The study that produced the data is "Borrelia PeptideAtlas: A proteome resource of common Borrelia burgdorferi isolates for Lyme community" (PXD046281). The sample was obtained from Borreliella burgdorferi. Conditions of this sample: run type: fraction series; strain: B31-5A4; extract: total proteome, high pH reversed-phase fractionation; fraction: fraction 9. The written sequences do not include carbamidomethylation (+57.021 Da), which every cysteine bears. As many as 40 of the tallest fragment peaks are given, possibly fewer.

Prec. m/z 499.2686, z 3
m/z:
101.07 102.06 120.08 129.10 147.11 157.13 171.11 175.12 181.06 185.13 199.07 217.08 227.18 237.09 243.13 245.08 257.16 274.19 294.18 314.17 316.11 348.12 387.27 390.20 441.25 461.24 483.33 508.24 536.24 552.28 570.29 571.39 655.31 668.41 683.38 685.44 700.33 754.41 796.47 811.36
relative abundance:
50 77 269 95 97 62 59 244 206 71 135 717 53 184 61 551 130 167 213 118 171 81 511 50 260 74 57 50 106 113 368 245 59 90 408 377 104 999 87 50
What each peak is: none
Matches: unassigned
Neutral mass: 1494.784 Da